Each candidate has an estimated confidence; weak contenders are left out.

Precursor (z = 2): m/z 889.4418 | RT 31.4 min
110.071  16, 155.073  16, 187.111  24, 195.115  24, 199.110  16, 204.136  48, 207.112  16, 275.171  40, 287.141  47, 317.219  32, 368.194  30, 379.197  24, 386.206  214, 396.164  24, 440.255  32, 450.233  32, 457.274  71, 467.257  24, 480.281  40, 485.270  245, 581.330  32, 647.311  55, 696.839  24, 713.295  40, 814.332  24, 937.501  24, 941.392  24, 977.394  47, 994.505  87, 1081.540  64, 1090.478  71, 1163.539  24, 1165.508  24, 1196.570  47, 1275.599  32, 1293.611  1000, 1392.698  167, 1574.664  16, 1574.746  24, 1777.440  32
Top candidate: VSAQVPDSGPC[+57.0215]VTYIGK (0.99)
Formula: C77H124N20O26S
Monoisotopic mass: 1776.8716 Da
Error: -1.5 ppm
Bond coverage: 10 of 16
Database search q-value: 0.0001
Stretches of unproven order: V1-S2, A3-Q4, G9-V12, G16-K17
Peak assignments:
110.071  16 (none), 155.073  16 (none), 187.111  24 (b2), 195.115  24 (none), 199.110  16 (none), 204.136  48 (y2), 207.112  16 (none), 275.171  40 (none), 287.141  47 (none), 317.219  32 (y3), 368.194  30 (b4-H2O), 379.197  24 (none), 386.206  214 (b4), 396.164  24 (none), 440.255  32 (none), 450.233  32 (none), 457.274  71 (none), 467.257  24 (b5-H2O), 480.281  40 (y4), 485.270  245 (b5), 581.330  32 (y5), 647.311  55 (y12²⁺), 696.839  24 (y13²⁺), 713.295  40 (none), 814.332  24 (none), 937.501  24 (none), 941.392  24 (none), 977.394  47 (none), 994.505  87 (y9), 1081.540  64 (y10), 1090.478  71 (none), 1163.539  24 (none), 1165.508  24 (none), 1196.570  47 (y11), 1275.599  32 (y12-H2O), 1293.611  1000 (y12), 1392.698  167 (y13), 1574.664  16 (none), 1574.746  24 (b15), 1777.440  32 (none)

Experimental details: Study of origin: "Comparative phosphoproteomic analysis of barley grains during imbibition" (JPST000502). The sample: organism: Hordeum vulgare; strain: Golden Promise; material: embryo; extract: phosphopeptide enrichment (HAMMOC, titania). Protease used: trypsin. Instrument: TripleTOF 5600.